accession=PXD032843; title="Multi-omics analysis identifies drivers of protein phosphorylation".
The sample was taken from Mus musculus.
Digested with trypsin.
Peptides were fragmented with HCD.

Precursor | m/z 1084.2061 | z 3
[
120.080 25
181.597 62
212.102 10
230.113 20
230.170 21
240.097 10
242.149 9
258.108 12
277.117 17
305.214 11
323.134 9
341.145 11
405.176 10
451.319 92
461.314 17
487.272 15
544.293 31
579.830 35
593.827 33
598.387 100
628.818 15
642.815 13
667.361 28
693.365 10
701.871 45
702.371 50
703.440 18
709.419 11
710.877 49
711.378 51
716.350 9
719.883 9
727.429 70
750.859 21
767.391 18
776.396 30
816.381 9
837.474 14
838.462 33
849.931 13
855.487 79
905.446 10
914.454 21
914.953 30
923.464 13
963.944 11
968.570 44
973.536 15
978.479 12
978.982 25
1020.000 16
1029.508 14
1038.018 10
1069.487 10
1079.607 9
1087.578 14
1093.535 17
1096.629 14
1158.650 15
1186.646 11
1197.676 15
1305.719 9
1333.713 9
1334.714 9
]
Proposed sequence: (tmtpro)-RIEGGSS(ph)NVFSMFEQTQIQEFK(tmtpro) [likely]; or (tmtpro)-RIEGGS(ph)SNVFSMFEQTQIQEFK(tmtpro) [long shot]
Peak identities under the best match: 598.387 y2, 451.319 y1, 855.487 y4, 727.429 y3, 711.378 b11-H3PO4++ isotope, 710.877 b11-H3PO4++, 968.570 y5, 838.462 y4-NH3, 593.827 b9-H3PO4++, 544.293 b8-H3PO4++, 914.953 b14-H3PO4++ isotope, 776.396 b12-H3PO4++, 667.361 b10-H3PO4++, 120.080 F immonium, 978.982 b15-H3PO4++ isotope, 750.859 b11-H2O++, 914.454 b14-H3PO4++, 230.113 int. QT, 703.440 b3, 277.117 int. FE, 461.314 b1, 1197.676 y7, 487.272 b7-H3PO4++, 973.536 b7-H3PO4, 1096.629 y6, 1087.578 b8-H3PO4, 837.474 y4-H2O, 849.931 b13-H3PO4++, 642.815 b9++, 978.479 b15-H3PO4++, 258.108 int. EQ, 305.214 intact tag, 1186.646 b9-H3PO4, 709.419 y3-H2O, 240.097 int. EQ-H2O, 1069.487 b16-NH3++, 212.102 int. QT-H2O, 405.176 int. FEQ, 1334.714 b10-H3PO4 isotope, 716.350 b10++, 1079.607 y6-NH3, 816.381 b12-H2O++, 1333.713 b10-H3PO4, 242.149 int. QI